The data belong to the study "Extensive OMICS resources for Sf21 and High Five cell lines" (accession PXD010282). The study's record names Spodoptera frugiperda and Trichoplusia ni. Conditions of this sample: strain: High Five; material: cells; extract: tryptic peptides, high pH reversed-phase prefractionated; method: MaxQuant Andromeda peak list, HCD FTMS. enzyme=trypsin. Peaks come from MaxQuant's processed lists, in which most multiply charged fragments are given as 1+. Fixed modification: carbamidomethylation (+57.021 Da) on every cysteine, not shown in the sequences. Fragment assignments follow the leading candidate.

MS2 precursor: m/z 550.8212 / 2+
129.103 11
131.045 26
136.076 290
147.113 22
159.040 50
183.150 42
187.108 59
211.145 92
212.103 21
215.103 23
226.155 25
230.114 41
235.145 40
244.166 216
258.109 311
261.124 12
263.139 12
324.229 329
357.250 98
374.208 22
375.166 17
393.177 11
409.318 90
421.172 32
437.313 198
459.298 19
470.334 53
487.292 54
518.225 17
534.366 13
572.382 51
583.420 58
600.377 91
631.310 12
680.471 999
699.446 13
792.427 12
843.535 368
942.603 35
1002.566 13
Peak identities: 129.103 -> y1-H2O | 131.045 -> a1 | 136.076 -> imm. Y | 147.113 -> y1 | 159.040 -> b1 | 183.150 -> internal-PL-CO | 211.145 -> internal-PL | 226.155 -> y2-H2O | 230.114 -> a2 | 235.145 -> internal-VY-CO | 244.166 -> y2 | 258.109 -> b2 | 261.124 -> internal-YP | 263.139 -> internal-VY | 324.229 -> internal-PLL | 357.250 -> y3 | 374.208 -> internal-YPL | 393.177 -> a3 | 421.172 -> b3 | 437.313 -> internal-PLLL | 470.334 -> y4 | 487.292 -> internal-YPLL | 518.225 -> b4 | 534.366 -> internal-PLLLP | 583.420 -> y5 | 631.310 -> b5 | 680.471 -> y6 | 843.535 -> y7 | 942.603 -> y8
Peptide call: (carb)-DVYPLLLPK
Confidence: highly likely
PTMs: carbamylation on the N-terminus
Formula: C53H85N11O14
Monoisotopic mass: 1099.6277 Da
Error: +0.1 ppm
Protein: glutathione transferase (LOC113497263, A0A7E5VWQ0)